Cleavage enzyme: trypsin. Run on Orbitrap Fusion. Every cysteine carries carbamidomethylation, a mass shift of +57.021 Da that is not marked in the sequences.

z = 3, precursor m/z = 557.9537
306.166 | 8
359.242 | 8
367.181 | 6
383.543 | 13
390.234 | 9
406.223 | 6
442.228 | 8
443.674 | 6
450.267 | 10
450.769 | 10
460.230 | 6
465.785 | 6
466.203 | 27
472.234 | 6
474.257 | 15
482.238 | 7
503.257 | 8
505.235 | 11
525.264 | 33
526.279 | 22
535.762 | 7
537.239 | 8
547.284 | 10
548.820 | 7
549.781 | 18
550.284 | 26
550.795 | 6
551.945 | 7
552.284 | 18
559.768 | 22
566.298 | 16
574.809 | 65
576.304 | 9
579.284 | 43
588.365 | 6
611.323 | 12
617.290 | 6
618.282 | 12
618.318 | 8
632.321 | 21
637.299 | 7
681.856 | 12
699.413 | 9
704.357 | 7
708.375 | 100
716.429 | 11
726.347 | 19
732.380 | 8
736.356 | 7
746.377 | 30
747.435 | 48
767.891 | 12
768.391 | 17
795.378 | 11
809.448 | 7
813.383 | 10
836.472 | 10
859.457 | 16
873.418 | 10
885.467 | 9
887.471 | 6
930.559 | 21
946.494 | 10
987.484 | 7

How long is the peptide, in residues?
It contains 15 residues.

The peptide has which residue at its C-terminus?
That is lysine (K).

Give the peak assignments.
503.257 (y(4)); 618.282 (y(5) +D); 746.377 (y(6) +K); 859.457 (y(7) +L); 946.494 (y(8) +S); 547.284 (y(9)++ +F); 732.380 (y(13)++); 767.891 (y(14)++ +A); 466.203 (b(5)); 579.284 (b(6) +L); 726.347 (b(7) +F); 813.383 (b(8) +S); 795.378 (b(8)-H2O); 576.304 (b(11)-H2O++); 551.945 (parent-H2O+++); 552.284 (parent-NH3+++); 768.391 (y(14)++ isotope)

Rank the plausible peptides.
HAGAELFSLKDNQNK
Probability correct: 99%

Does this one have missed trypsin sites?
The chain stayed uncut after K10, which makes 1.

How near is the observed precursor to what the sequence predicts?
The deviation from the calculated m/z of 557.9532 is +1.0 ppm.

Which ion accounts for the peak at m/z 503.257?
The annotation at m/z 503.257 is y(4), which stands for the last 4 residues (NQNK), charge 1+.

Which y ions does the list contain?
y4, y5, y6, y7, y8, y9, y13 and y14.